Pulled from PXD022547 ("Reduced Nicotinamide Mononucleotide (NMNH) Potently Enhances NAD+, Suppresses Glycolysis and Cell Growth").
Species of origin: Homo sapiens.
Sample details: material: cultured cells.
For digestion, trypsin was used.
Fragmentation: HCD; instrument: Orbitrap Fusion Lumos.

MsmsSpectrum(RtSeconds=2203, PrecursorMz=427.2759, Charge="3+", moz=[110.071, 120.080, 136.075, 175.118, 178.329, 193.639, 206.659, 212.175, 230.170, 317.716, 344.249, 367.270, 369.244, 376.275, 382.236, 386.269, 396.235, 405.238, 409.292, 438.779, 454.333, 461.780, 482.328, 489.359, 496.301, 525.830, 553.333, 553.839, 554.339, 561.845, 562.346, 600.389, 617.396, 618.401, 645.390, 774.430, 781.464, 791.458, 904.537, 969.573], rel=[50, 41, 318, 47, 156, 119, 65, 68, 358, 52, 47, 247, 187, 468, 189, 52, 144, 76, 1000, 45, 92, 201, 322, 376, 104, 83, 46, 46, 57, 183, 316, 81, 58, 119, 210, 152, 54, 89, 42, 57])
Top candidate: (+229.16)-KYAQAIK(+229.16) (prob. 0.20); K(+229.16)YAQAIK(+229.16) (prob. 0.10)
Measured neutral mass: 1278.806 Da
Labelled peaks, taking the likeliest candidate: {"imm Y": 136.075, "whole tag": 230.170, "y1+": 376.275, "b5++": 396.235, "y6++": 461.780, "y2+": 489.359, "b5-NH3+": 774.430, "b5+": 791.458, "b6+": 904.537}